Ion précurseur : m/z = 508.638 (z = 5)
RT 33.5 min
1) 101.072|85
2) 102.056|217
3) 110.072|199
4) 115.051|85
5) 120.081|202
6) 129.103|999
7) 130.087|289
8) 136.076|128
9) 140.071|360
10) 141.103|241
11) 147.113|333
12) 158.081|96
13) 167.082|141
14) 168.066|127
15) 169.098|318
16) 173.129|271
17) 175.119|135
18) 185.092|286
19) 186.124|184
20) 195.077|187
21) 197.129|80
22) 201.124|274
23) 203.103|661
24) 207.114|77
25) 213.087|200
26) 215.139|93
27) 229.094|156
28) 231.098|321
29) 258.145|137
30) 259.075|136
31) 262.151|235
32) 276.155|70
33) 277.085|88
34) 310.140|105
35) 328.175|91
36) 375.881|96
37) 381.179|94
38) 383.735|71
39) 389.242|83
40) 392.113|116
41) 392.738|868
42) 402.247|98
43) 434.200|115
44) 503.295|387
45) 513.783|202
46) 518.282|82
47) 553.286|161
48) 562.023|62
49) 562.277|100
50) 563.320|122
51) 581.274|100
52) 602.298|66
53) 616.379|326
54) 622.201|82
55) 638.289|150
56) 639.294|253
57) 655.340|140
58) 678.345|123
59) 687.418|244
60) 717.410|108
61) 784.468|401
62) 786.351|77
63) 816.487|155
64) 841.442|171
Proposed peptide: TEM[+15.9949]EDLM[+15.9949]SSKDDVGKSVHELEK, probability 0.99
Modifications: oxidation on M3 and oxidation on M7 | Formula: C103H171N27O43S2 | Theoretical neutral mass: 2538.1466 Da | Backbone bonds with an ion: 13 of 21 | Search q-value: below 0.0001
Annotated peaks: y1 +K = 147.11; y2 +E = 276.16; y3 +L = 389.24; y4 +E = 518.28; y5 +H = 655.34; y5++ = 328.18; y7 +SV = 841.44; y9++ +GK = 513.78; y10++ +V = 563.32; y10+++ = 375.88; y12++ +DD = 678.35; y15+++ +SSK = 553.29; y16+++ +M[+15.9949] = 602.30; b2 +TE = 231.10; b5 +M[+15.9949]ED = 622.20; y1-H2O = 129.10; y1-NH3 = 130.09; y2-H2O = 258.15; b2-H2O = 213.09; a2 = 203.10; int. M[+15.9949]ED = 392.11; imm. E = 102.06; imm. H = 110.07

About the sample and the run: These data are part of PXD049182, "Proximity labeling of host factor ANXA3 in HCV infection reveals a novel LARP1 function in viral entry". Recorded for this sample: organism: Homo sapiens; hepatitis C virus; strain: Huh7.5; material: cell lysate streptavidin pull-down; extract: biotinylated proteins, streptavidin enrichment, in-gel trypsin digest. The protein sample was treated with trypsin for digestion. Acquired on Q Exactive with HCD.